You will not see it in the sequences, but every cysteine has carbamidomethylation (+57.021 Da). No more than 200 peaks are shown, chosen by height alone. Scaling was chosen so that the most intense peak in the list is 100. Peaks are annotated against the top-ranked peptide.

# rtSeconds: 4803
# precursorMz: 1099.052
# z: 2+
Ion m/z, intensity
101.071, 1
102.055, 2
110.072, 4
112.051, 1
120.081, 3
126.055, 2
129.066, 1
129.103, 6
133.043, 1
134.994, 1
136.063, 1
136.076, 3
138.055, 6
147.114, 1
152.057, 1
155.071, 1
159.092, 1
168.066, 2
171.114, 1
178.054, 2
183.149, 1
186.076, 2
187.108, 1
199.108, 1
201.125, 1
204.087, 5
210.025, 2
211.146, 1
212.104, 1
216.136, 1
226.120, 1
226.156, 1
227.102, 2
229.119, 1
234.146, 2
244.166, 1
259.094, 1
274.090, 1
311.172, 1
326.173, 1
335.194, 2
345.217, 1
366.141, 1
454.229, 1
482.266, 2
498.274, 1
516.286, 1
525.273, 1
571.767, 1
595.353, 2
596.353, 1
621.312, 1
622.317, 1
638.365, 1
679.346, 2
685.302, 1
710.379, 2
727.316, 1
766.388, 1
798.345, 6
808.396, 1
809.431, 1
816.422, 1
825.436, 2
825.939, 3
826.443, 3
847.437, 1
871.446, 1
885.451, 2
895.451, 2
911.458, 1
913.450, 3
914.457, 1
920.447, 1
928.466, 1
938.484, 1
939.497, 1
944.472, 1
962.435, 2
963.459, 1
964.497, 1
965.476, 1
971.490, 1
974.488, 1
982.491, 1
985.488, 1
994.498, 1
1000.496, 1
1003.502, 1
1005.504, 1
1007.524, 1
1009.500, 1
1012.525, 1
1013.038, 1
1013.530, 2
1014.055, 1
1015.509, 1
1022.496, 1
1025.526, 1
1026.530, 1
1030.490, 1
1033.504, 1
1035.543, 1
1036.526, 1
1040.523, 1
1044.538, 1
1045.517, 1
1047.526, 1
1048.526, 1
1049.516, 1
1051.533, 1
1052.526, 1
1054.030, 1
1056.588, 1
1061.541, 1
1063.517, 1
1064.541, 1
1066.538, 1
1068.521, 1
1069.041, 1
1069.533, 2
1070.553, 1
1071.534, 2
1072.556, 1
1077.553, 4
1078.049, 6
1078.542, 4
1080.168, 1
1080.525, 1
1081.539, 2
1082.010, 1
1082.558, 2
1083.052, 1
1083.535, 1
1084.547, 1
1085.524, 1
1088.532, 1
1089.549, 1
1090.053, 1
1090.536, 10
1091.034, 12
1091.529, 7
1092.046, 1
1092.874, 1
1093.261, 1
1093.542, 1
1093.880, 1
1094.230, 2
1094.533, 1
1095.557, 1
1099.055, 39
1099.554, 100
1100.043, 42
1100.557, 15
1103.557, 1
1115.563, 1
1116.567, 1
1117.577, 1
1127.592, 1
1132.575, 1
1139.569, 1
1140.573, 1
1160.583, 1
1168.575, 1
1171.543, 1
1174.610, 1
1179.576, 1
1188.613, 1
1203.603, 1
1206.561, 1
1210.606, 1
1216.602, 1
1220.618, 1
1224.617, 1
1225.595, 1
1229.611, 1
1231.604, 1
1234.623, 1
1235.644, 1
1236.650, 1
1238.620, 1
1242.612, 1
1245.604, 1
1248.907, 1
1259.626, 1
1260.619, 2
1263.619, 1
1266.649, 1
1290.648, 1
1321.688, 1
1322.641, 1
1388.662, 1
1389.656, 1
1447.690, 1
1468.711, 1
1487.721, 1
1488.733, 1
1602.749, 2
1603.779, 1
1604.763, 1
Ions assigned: 147.114 is y1; 234.146 is y2; 335.194 is y3; 482.266 is y4; 595.353 is y5; 710.379 is y6; 809.431 is y7; 938.484 is y8; 1235.644 is y11; 825.436 is y15^2; 962.435 is b8; 1259.626 is b11; 1388.662 is b12; 1487.721 is b13; 1602.749 is b14; 982.491 is b17^2; 129.103 is y1-H2O; 216.136 is y2-H2O; 816.422 is y15-H2O^2; 571.767 is b10-H2O^2; 621.312 is b11-H2O^2; 1090.053 is parent-H2O^2; 1090.536 is parent-NH3^2; 1099.055 is parent^2; 102.055 is imm E; 120.081 is imm F; 596.353 is y5 isotope; 825.939 is y15^2 isotope; 826.443 is y15^2 2nd isotope; 1091.034 is parent-NH3^2 isotope; 1091.529 is parent-NH3^2 2nd isotope; 1236.650 is y11 isotope; 1260.619 is b11 isotope; 1389.656 is b12 isotope; 1488.733 is b13 isotope
Ranking:
#1 [+43.0058]-EIFDSRGNPTVEVDLFTSK [65%]
Precursor neutral mass: 2196.089 Da

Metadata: The sample was sourced from Homo sapiens. Sample conditions: genotype: wild type. The digest was prepared with trypsin. Source instrument: Orbitrap Exploris 480.